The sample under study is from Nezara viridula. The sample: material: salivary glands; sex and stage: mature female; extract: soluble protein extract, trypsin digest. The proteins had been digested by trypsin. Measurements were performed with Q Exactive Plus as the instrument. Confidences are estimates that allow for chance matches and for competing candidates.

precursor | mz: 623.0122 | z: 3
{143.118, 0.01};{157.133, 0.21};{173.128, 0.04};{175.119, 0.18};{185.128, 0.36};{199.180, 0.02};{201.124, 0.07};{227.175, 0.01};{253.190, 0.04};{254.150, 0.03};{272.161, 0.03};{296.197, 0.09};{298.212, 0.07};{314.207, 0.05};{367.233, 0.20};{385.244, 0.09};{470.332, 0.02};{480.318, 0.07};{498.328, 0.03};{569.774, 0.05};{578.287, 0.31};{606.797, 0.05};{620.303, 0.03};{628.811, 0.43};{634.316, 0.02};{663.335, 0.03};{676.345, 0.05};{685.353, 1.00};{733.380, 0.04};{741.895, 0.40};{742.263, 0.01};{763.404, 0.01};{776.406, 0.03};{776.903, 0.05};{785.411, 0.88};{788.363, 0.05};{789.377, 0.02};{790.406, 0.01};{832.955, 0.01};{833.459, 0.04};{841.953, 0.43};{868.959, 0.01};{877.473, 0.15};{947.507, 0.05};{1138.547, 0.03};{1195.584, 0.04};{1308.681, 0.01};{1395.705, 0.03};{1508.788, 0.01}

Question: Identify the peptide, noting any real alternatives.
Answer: LALSIITPNRPQC[Carbamidomethyl]LDR, probability 0.99

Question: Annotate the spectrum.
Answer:
157.13,a2
173.13,internal LS-CO
175.12,y1
185.13,b2
199.18,internal II-CO
201.12,internal LS
227.18,internal II
254.15,internal ALS-H2O
272.16,internal ALS
296.20,internal LSI-H2O
298.21,b3
314.21,internal LSI
367.23,b4-H2O
385.24,b4
470.33,a5
480.32,b5-H2O
498.33,b5
569.77,y9-NH3++
578.29,y9++
620.30,y10-NH3++
628.81,y10++
676.35,y11-H2O++
685.35,y11++
733.38,y12-NH3++
741.90,y12++
776.41,y13-H2O++
776.90,y13-NH3++
785.41,y13++
832.96,y14-H2O++
841.95,y14++
868.96,y15-NH3++
877.47,y15++
1138.55,y9-NH3